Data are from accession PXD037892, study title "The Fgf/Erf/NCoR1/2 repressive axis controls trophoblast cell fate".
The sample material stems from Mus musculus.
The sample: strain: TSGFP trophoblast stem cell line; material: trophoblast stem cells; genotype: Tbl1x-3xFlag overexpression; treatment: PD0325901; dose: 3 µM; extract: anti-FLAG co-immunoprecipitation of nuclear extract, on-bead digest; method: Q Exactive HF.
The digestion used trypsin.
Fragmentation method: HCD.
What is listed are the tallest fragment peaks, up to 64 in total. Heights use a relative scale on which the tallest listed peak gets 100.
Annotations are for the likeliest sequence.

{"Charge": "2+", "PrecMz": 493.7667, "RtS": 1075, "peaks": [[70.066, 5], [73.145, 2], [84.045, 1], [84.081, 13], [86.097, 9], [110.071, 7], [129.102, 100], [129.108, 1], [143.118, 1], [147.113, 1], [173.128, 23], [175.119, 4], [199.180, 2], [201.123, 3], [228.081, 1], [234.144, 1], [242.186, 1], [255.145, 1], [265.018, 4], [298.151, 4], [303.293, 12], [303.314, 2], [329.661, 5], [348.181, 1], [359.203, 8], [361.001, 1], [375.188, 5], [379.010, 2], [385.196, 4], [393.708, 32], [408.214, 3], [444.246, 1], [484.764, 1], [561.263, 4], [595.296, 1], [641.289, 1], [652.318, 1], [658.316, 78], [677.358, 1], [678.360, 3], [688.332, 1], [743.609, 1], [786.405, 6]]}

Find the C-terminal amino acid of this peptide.
Arginine [R].

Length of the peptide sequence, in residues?
It contains 9 residues.

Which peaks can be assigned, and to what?
y1 +R 175.119, y3 +SP 359.203, y5 +SD 561.263, y6 +P 658.316, y6(2+) 329.661, y7 +K 786.405, y7(2+) 393.708, b2 +SI 201.123, y2-NH3 255.145, y6-NH3 641.289, y7-NH3(2+) 385.196, a2 173.128, p-H2O(2+) 484.764, int(IK) 242.186, imm P 70.066, imm K-NH3 84.081, imm L/I 86.097

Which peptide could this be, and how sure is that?
- SIKPSDSPR (almost certain, 98%)

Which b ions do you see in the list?
b2.

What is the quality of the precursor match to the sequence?
The calculated m/z comes out at 493.7669, for an error of -0.4 ppm.